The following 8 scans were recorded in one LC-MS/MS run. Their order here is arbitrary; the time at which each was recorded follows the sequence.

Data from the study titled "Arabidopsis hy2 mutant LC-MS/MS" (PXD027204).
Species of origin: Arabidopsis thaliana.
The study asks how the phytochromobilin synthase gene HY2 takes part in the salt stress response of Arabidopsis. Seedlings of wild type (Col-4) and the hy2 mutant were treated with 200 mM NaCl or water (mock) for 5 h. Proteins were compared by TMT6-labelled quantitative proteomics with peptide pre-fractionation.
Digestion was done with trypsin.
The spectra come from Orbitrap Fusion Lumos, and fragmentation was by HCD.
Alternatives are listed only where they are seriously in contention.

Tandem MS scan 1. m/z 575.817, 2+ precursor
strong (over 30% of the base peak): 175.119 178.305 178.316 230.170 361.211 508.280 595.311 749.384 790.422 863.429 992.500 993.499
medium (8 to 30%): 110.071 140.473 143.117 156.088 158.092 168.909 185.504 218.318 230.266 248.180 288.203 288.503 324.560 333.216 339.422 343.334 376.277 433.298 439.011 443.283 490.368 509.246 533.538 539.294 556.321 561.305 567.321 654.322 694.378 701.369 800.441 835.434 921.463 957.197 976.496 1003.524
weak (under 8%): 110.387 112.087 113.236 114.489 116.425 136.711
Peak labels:
ion	m/z
y1	175.119
y2	288.203
y5	556.321
y7	790.422
b1	361.211
b2	508.280
b3	595.311
b5	749.384
b6	863.429
y1-NH3	158.092
y5-NH3	539.294
a1	333.216
a3	567.321
a6	835.434
Imm-R-NH3	112.087
tag ion	230.170
Suggested sequence: (+229.16)-MFSPGNLR
Est. probability: 0.99
Competing matches: none
RT (min): 58.3

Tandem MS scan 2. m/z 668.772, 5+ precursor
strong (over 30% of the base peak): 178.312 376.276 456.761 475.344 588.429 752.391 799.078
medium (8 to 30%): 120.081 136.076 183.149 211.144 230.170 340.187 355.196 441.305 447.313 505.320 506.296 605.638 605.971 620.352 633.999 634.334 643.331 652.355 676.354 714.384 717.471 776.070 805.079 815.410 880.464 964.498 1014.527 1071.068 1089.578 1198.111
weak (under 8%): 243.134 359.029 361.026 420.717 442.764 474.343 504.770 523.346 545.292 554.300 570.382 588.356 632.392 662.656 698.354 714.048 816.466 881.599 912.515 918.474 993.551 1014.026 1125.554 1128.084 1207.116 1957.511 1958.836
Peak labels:
ion	m/z
y1	376.276
y2	475.344
y3	588.429
y4	717.471
b4^2	355.196
b5^2	420.717
b8	1125.554
b10^2	698.354
b12^2	815.410
b14^3	605.638
b15^2	964.498
b15^3	643.331
b16^2	1014.026
b16^3	676.354
b17^3	714.048
b18^2	1128.084
b18^3	752.391
b19^3	776.070
b20^2	1207.116
b20^3	805.079
b20-H2O^2	1198.111
internal-PL-CO	183.149
internal-PL	211.144
internal-LE	243.134
internal-PLE	340.187
tag ion	230.170
b14^3 isotope	605.971
b17^3 isotope	714.384
b16^2 isotope	1014.527
Suggested sequence: (+229.16)-HDLNMVADNRPHQGLVLDASPLELVK(+229.16)
Est. probability: 0.99
Competing matches: none
RT (min): 89.1

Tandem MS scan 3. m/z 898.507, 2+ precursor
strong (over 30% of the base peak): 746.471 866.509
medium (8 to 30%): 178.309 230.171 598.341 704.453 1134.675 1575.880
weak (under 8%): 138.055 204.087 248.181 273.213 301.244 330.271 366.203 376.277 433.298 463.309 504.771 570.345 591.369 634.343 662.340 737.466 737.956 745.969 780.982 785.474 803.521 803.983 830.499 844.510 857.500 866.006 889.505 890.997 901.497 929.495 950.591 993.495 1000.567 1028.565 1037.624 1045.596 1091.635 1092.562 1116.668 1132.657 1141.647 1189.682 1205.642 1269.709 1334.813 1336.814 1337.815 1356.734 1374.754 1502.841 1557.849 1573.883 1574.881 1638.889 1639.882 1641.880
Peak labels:
ion	m/z
y1	376.277
y2	463.309
y3	591.369
y4	704.453
y5	803.521
y6	950.591
y7	1037.624
y8	1134.675
y9^2	746.471
y10^2	803.983
b3	662.340
b6	993.495
b7	1092.562
b8	1205.642
y8-H2O	1116.668
y9-H2O^2	737.466
y9-NH3^2	737.956
b3-CH4SO	598.341
b6-CH4SO	929.495
b7-CH4SO	1028.565
b8-CH4SO	1141.647
b9-CH4SO	1269.709
b10-CH4SO	1356.734
a3	634.343
prec-CH4SO^2	866.509
prec-H2O^2	889.505
internal-DK(+229.16)P	570.345
tag ion	230.171
Suggested sequence: (+42.01)-M(+15.99)DK(+229.16)PSFVIQSK(+229.16)
Est. probability: 0.99
Competing matches: none
RT (min): 63.2

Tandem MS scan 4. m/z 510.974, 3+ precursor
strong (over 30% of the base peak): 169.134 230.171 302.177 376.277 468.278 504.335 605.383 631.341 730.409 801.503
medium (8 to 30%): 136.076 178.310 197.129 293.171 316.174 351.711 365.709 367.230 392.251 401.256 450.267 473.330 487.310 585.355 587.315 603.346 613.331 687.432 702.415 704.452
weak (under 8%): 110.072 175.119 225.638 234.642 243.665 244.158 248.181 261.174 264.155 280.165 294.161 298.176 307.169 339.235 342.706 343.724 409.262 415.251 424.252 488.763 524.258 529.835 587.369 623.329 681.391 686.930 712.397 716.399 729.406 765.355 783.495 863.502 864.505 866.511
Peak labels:
ion	m/z
y1	376.277
y2	504.335
y3	605.383
y4	704.452
y5	801.503
y5^2	401.256
b1	367.230
b2	468.278
b2^2	234.642
b3	631.341
b3^2	316.174
b4	730.409
b4^2	365.709
y2-NH3	487.310
y2-NH3^2	244.158
y3-H2O	587.369
y4-NH3	687.432
y4-H2O^2	343.724
y5-H2O	783.495
y5-H2O^2	392.251
b2-H2O	450.267
b2-H2O^2	225.638
b3-H2O	613.331
b3-H2O^2	307.169
b4-H2O	712.397
a1	339.235
a3	603.346
a4	702.415
internal-VP-CO	169.134
internal-VP	197.129
internal-PVT-H2O	280.165
internal-PVT	298.176
Imm-H	110.072
Imm-Y	136.076
tag ion	230.171
Suggested sequence: (+229.16)-HTYVPVTQK(+229.16)
Est. probability: 0.99
Competing matches: none
RT (min): 31.9

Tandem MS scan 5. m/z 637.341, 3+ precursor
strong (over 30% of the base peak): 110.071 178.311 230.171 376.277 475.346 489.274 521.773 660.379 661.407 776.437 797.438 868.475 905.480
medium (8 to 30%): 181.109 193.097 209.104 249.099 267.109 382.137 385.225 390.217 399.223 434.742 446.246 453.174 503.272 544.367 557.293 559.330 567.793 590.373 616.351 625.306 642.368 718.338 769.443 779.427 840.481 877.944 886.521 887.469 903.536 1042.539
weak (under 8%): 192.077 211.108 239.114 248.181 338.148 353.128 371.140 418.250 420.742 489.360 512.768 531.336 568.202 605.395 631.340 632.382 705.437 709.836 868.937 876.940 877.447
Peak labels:
ion	m/z
y1	376.277
y2	475.346
y3	590.373
y4	661.407
y5	776.437
y6	905.480
y7	1042.539
y7^2	521.773
y8^2	557.293
b2	446.246
b3	559.330
b4	660.379
b5	797.438
b5^2	399.223
b6	868.475
b6^2	434.742
b7^2	503.272
b8^2	567.793
b9^2	625.306
b11^2	718.338
y6-H2O	887.469
y7-H2O^2	512.768
b4-H2O	642.368
b5-H2O	779.427
b5-H2O^2	390.217
a2	418.250
a3	531.336
a4	632.382
a5	769.443
a6	840.481
prec-H2O^3	631.340
internal-HA-CO	181.109
internal-HA	209.104
internal-TH	239.114
internal-HE-H2O	249.099
internal-HE	267.109
internal-AHE	338.148
internal-HED	382.137
internal-AHED	453.174
Imm-H	110.071
tag ion	230.171
Suggested sequence: (+229.16)-SELTHAHEDADVK(+229.16)
Est. probability: 0.99
Competing matches: none
RT (min): 27.2

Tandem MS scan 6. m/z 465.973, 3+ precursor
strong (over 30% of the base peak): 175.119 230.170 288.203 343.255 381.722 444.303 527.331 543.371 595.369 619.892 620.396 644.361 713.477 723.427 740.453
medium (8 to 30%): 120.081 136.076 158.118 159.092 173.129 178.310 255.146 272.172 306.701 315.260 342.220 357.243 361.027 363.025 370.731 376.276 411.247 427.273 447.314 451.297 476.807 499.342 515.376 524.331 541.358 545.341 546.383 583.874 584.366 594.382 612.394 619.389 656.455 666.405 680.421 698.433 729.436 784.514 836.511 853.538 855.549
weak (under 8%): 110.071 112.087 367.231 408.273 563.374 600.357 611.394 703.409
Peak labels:
ion	m/z
y1	175.119
y2	272.172
y4	541.358
y5	612.394
y5^2	306.701
y6^2	342.220
y7	740.453
y7^2	370.731
y8	853.538
y8^2	427.273
y9^2	476.807
y10^2	527.331
b1	343.255
b2	444.303
b3	543.371
b4	656.455
b5	713.477
b6	784.514
b7	855.549
b10^2	611.394
y2-NH3	255.146
y3-NH3	411.247
y4-NH3	524.331
y5-NH3	595.369
y6-NH3	666.405
y7-NH3	723.427
y8-NH3	836.511
a1	315.260
a3	515.376
Imm-R-NH3	112.087
tag ion	230.170
Suggested sequence: (+229.16)-LTVLGAALRPR
Est. probability: 0.99
Competing matches: none
RT (min): 73.3

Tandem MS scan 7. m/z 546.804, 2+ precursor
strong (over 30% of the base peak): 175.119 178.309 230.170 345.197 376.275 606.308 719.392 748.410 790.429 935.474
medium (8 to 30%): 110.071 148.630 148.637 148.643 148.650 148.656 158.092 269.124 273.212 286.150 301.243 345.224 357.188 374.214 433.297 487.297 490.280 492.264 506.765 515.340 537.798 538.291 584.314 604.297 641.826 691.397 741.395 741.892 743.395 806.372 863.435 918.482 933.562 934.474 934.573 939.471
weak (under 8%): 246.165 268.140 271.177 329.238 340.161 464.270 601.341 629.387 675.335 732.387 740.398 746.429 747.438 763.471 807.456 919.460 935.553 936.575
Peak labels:
ion	m/z
y1	175.119
y3	374.214
y4	487.297
y5	601.341
y6	748.410
b1	345.197
b2	492.264
b3	606.308
b4	719.392
b5	790.429
b6	918.482
y1-NH3	158.092
y2-NH3	286.150
y3-NH3	357.188
y5-NH3	584.314
a2	464.270
a4	691.397
prec-H2O^2	537.798
prec-NH3^2	538.291
tag ion	230.170
Suggested sequence: (+229.16)-DFNIAQR
Est. probability: 0.99
Competing matches: none
Probably co-isolated: (+229.16)-VC(+57.02)DAMLR, charge 2, m/z 547.29; its peaks: y4 490.280, b3 604.297, b4 675.335, b5 806.372, b6 919.460
RT (min): 40.9

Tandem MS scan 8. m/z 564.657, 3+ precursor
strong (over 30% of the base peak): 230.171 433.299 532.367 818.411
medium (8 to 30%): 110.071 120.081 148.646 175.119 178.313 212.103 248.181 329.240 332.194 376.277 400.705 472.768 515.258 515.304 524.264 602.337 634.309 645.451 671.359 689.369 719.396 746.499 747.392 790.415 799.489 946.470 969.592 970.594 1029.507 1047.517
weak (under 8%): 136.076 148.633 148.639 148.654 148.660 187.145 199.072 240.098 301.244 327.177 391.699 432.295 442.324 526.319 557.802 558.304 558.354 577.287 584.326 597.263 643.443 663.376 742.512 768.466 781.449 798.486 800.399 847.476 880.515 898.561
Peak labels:
ion	m/z
y1	376.277
y2	433.299
y3	532.367
y4	645.451
y5	746.499
b1	329.240
b3	515.304
b4	602.337
b5	689.369
b6	818.411
b7	946.470
b8	1047.517
b4-H2O	584.326
b5-H2O	671.359
b6-H2O	800.399
b8-H2O	1029.507
a1	301.244
a6	790.415
tag ion	230.171
Suggested sequence: (+229.16)-VADSSEQTLVGK(+229.16)
Est. probability: 0.99
Competing matches: none
RT (min): 49.8